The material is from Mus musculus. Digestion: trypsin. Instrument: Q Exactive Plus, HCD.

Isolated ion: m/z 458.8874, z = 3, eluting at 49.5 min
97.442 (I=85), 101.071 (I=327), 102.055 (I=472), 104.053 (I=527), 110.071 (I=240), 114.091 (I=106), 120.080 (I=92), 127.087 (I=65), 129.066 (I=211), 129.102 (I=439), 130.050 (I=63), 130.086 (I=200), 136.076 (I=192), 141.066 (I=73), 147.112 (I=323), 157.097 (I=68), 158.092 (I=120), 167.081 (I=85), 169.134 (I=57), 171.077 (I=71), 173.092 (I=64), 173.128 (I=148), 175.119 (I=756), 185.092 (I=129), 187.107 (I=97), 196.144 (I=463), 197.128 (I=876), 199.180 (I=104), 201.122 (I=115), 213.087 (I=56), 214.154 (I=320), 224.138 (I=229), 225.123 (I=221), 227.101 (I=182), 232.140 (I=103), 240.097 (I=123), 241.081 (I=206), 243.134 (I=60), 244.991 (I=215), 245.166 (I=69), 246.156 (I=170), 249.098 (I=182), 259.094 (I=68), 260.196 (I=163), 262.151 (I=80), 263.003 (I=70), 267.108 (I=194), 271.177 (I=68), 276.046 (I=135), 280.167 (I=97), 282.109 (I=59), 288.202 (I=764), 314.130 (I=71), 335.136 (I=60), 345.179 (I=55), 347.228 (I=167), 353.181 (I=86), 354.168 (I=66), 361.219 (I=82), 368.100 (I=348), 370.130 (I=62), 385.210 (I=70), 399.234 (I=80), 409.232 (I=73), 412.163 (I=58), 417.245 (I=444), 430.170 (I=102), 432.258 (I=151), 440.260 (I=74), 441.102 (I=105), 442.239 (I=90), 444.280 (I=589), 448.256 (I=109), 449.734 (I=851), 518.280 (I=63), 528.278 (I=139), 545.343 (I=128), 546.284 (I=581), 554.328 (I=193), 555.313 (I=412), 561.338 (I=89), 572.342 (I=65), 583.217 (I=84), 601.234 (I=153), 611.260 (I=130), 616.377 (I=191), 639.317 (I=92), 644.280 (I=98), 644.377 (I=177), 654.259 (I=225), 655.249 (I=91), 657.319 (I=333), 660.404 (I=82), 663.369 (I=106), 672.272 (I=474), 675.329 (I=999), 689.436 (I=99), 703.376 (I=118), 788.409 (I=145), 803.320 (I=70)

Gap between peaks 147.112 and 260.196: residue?
The gap equals 113.084 and corresponds to leucine or isoleucine (L/I), which has a residue mass of 113.084.

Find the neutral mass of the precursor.
Neutral mass: 1373.640 Da; formula: (m/z − 1.00728) × 3.

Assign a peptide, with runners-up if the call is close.
EHYGNAMQPSIK
Confidence: near certain, 99%

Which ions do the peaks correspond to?
y1 at 147.112, y2 at 260.196, y3 at 347.228, y4 at 444.280, y5 at 572.342, y6 at 703.376, b2 at 267.108, b3 at 430.170, b5 at 601.234, b6 at 672.272, y1-H2O at 129.102, y1-NH3 at 130.086, y5-H2O at 554.328, y5-NH3 at 555.313, b2-H2O at 249.098, b3-H2O at 412.163, b6-H2O at 654.259, b6-NH3 at 655.249, a1 at 102.055, a6 at 644.280, internal YGN at 335.136, imm Q at 101.071, imm M at 104.053, imm H at 110.071, imm Y at 136.076